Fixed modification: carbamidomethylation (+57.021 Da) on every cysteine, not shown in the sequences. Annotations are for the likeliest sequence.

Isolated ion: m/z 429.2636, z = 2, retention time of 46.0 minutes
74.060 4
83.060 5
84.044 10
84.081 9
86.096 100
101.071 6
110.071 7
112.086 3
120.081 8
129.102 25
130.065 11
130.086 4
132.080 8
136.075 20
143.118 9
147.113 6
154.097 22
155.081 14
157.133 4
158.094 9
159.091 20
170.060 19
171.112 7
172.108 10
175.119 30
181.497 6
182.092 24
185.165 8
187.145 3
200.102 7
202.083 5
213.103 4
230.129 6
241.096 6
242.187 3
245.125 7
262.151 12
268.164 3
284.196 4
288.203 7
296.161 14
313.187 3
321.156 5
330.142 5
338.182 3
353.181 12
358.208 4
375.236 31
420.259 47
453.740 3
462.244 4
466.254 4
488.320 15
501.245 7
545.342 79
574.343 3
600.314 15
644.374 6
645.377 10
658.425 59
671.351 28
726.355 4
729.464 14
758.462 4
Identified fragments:
175.119,y1
262.151,y2
375.236,y3
488.320,y4
545.342,y5
658.425,y6
729.464,y7
200.102,b2
313.187,b3
158.094,y1-NH3
245.125,y2-NH3
358.208,y3-NH3
182.092,b2-H2O
296.161,b3-NH3
353.181,b4-NH3
101.071,a1
172.108,a2
420.259,p-H2O++
143.118,LG-CO internal
171.112,LG internal
284.196,LGL internal
84.044,immonium Q-NH3
86.096,immonium L/I
112.086,immonium R-NH3
Candidates, best first:
#1 QALGLLSR 0.99
Modified residues: none
Explained intensity: 60%
Backbone bonds with an ion: 7 of 7
Species: Toxoplasma gondii
Precursor neutral mass: 856.513 Da
Order taken from the database: none

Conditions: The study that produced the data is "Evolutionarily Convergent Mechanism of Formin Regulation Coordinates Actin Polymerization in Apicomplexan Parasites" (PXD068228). In terms of species, the sample is from Toxoplasma gondii ME49. Sample details: strain: ME49; extract: in-gel tryptic digest. Proteolysis: trypsin. The mass spectrometer was Orbitrap Eclipse.